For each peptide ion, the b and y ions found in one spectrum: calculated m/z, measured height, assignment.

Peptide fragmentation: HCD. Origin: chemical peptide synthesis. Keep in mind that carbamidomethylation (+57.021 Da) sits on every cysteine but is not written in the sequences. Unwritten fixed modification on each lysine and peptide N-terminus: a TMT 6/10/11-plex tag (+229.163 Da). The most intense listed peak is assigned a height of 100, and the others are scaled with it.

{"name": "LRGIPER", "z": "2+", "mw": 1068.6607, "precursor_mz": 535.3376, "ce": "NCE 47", "mz_array": [175.119,304.162,335.234,343.254,364.214,383.760,401.214,448.282,499.355,556.377,571.320,669.461], "intensity_array": [100,2,2,11,2,3,14,5,7,7,12,4], "ann": ["y(1)","y(2)","b(4)++","b(1)","y(6)++","b(5)++","y(3)","b(6)++","b(2)","b(3)","y(5)","b(4)"]}

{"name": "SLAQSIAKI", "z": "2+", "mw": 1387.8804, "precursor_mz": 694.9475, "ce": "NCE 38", "mz_array": [317.202,430.286,489.360,501.323,560.397,629.382,673.481,716.414,760.513,829.498,888.572,900.535,959.609,1072.693], "intensity_array": [58,44,32,47,51,100,20,44,44,31,23,31,33,16], "ann": ["b(1)","b(2)","y(2)","b(3)","y(3)","b(4)","y(4)","b(5)","y(5)","b(6)","y(6)","b(7)","y(7)","y(8)"]}

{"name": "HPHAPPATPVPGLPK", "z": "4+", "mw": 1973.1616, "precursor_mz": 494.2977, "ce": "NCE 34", "mz_array": [237.168,293.710,301.174,336.693,370.747,376.276,385.219,433.745,469.264,473.328,519.788,568.314,586.413,601.341,617.848,643.434,672.378,694.885,740.487,1038.568], "intensity_array": [30,2,2,9,14,17,14,1,12,100,21,6,3,7,18,6,25,6,15,1], "ann": ["y(2)++","y(3)++","b(3)++","b(4)++","y(5)++","y(1)","b(5)++","b(6)++","b(7)++","y(2)","b(8)++","b(9)++","y(3)","b(3)","b(10)++","y(4)","b(4)","b(12)++","y(5)","b(8)"]}

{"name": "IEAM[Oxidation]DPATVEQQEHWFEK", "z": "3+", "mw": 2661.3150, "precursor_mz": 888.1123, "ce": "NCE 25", "mz_array": [343.254,376.276,472.297,488.266,505.318,543.334,552.787,616.817,652.387,680.846,745.367,794.901,805.396,838.466,845.425,880.944,912.935,929.470,973.486,975.525,1005.975,1074.534,1079.509,1096.020,1104.568,1173.602,1232.626,1302.645,1687.805], "intensity_array": [31,74,19,50,29,10,12,6,94,20,10,8,85,100,15,23,34,84,15,45,19,12,10,8,20,14,13,15,9], "ann": ["b(1)","y(1)","b(2)","y(5)++","y(2)","b(3)","y(6)++","y(7)++","y(3)","y(8)++","y(9)++","y(10)++","b(5)","y(4)","y(11)++","y(12)++","b(14)++","y(13)++","b(7)","y(5)","b(15)++","b(8)","b(16)++","y(16)++","y(6)","b(9)","y(7)","b(10)","b(13)"]}

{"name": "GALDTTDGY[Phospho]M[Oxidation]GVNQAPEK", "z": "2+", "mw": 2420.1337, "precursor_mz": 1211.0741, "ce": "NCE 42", "mz_array": [287.192,358.229,376.276,471.313,505.318,586.340,602.371,673.408,687.387,788.435,801.467,903.462,915.510,960.484], "intensity_array": [25,48,58,25,7,82,100,23,10,7,4,35,7,10], "ann": ["b(1)","b(2)","y(1)","b(3)","y(2)","b(4)","y(3)","y(4)","b(5)","b(6)","y(5)","b(7)","y(6)","b(8)"]}

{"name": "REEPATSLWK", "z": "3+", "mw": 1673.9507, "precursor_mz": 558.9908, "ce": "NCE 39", "mz_array": [193.639,258.161,281.681,322.682,338.223,371.208,376.276,386.271,406.727,457.251,500.767,515.314,516.308,557.309,562.355,644.357,645.351,650.348,675.439,741.409,762.471,812.446,863.519,913.494,934.556,1000.526,1031.609,1113.610], "intensity_array": [4,11,5,57,2,21,79,4,22,21,39,3,1,14,100,7,2,2,15,1,15,4,5,2,1,6,5,4], "ann": ["b(1)++","b(2)++","y(2)++","b(3)++","y(3)++","b(4)++","y(1)","b(1)","b(5)++","b(6)++","b(7)++","b(2)","y(7)++","b(8)++","y(2)","b(3)","y(9)++","b(9)++","y(3)","b(4)","y(4)","b(5)","y(5)","b(6)","y(6)","b(7)","y(7)","b(8)"]}

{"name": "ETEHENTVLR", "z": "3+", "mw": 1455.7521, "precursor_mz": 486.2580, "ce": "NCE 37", "mz_array": [175.119,288.203,359.213,363.685,387.271,428.206,434.735,460.260,485.227,488.319,535.751,549.781,589.303,602.362,726.362,731.405,868.464,1098.554], "intensity_array": [34,8,11,24,6,11,6,21,8,13,3,1,100,38,9,37,4,1], "ann": ["y(1)","y(2)","b(1)","b(4)++","y(3)","b(5)++","y(7)++","b(2)","b(6)++","y(4)","b(7)++","y(9)++","b(3)","y(5)","b(4)","y(6)","y(7)","y(9)"]}

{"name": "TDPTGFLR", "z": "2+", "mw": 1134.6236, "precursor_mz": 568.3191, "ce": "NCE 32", "mz_array": [175.119,288.203,331.218,446.245,492.293,593.341,644.345,690.393,701.367,805.420,848.435,961.519], "intensity_array": [28,2,4,88,3,4,2,100,14,4,21,9], "ann": ["y(1)","y(2)","b(1)","b(2)","y(4)","y(5)","b(4)","y(6)","b(5)","y(7)","b(6)","b(7)"]}

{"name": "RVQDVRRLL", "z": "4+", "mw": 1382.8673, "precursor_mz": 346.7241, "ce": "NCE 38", "mz_array": [132.102,193.639,243.174,245.186,307.203,328.536,328.732,364.716,386.271,401.287,414.250,450.275,485.340,492.301,613.398], "intensity_array": [5,12,4,1,17,2,100,39,2,5,1,2,8,2,2], "ann": ["y(1)","b(1)++","b(2)++","y(2)","b(3)++","b(6)+++","y(5)++","b(4)++","b(1)","y(3)","b(5)++","y(7)++","b(2)","b(6)++","b(3)"]}

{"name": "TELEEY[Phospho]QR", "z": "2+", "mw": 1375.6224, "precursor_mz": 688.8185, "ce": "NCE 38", "mz_array": [175.119,303.178,331.218,460.260,546.207,573.345,675.250,702.387,804.292,831.430,917.376,1046.419,1074.459,1202.518], "intensity_array": [100,16,43,92,47,57,44,86,10,99,40,21,24,33], "ann": ["y(1)","y(2)","b(1)","b(2)","y(3)","b(3)","y(4)","b(4)","y(5)","b(5)","y(6)","y(7)","b(6)","b(7)"]}

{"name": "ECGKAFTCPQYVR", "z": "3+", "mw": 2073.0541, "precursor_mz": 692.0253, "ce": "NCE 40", "mz_array": [175.119,274.187,359.213,437.251,467.265,502.784,519.243,565.309,576.318,626.842,662.362,706.857,749.906,755.383,778.416,819.413,822.393,858.432,923.440,950.479,1004.560,1070.509,1141.546,1252.676], "intensity_array": [100,9,26,9,18,26,5,3,28,28,35,38,3,3,11,20,14,18,24,16,3,17,25,2], "ann": ["y(1)","y(2)","b(1)","y(3)","b(4)++","b(5)++","b(2)","y(4)","b(6)++","b(7)++","y(5)","b(8)++","y(10)++","b(9)++","y(11)++","b(10)++","y(6)","y(12)++","y(7)","b(12)++","b(5)","y(8)","y(9)","b(7)"]}

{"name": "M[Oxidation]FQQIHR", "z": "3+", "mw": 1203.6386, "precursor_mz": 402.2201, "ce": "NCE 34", "mz_array": [156.593,175.119,213.135,312.178,377.206,425.262,524.274,553.320,652.333,681.379,780.391], "intensity_array": [17,59,8,93,100,66,38,42,15,3,6], "ann": ["y(2)++","y(1)","y(3)++","y(2)","b(1)","y(3)","b(2)","y(4)","b(3)","y(5)","b(4)"]}

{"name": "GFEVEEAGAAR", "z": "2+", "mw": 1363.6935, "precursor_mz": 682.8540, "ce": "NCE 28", "mz_array": [175.119,246.156,287.192,317.193,374.215,434.260,445.252,563.303,574.294,662.371,703.337,791.414,802.405,920.456,931.448,991.493,1048.515,1078.516,1119.552], "intensity_array": [100,11,33,5,13,27,85,83,40,63,22,72,43,66,21,24,46,17,27], "ann": ["y(1)","y(2)","b(1)","y(3)","y(4)","b(2)","y(5)","b(3)","y(6)","b(4)","y(7)","b(5)","y(8)","b(6)","y(9)","b(7)","b(8)","y(10)","b(9)"]}